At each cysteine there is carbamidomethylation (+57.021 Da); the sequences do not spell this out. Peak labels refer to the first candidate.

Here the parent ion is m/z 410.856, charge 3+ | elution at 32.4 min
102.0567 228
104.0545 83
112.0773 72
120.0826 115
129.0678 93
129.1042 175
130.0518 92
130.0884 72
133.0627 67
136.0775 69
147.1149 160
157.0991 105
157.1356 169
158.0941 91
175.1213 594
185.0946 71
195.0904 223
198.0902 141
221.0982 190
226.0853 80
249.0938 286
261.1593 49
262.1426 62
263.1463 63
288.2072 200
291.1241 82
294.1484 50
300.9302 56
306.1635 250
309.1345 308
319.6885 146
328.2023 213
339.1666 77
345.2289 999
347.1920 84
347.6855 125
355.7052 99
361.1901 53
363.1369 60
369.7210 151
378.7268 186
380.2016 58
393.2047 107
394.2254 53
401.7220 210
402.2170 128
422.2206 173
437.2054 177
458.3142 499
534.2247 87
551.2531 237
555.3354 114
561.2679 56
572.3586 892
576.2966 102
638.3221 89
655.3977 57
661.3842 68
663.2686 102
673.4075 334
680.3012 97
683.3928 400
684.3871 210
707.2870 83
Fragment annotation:
| m/z | ion |
|---|---|
| 175.12 | y1 |
| 309.13 | b3 |
| 306.16 | y2 |
| 551.25 | y4 |
| 102.06 | imm(E) |
| 195.09 | b2 |
| 437.21 | y3 |
| 422.22 | b4 |
| 663.27 | y5-NH3 |
| 158.09 | y1-NH3 |
| 534.22 | y4-NH3 |
| 104.05 | imm(M) |
| 291.12 | b3-H2O |
| 394.23 | a4 |
Peptide call: GHNLEENMMR
Probability: 99%
PTMs: none; Molecular formula: C48H79N17O17S2; Explained intensity: 25%; Bonds covered: 7 of 9; Precursor neutral mass: 1229.546 Da; Order not shown by the fragments: G1-H2
Probably co-isolated: M[Oxidation]TNLGIR, charge 2, m/z 410.73; its peaks: b2 249.09, y2 288.21, y3 345.23, b3 363.14, y4 458.31, y5 572.36, y6 673.41

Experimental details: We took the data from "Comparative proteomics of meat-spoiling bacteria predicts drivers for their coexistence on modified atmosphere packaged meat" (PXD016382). The sample: material: bacterial cells; medium: meat simulation medium; time: exponential growth phase. The protease here was trypsin. Instrument: Q Exactive HF-X, HCD.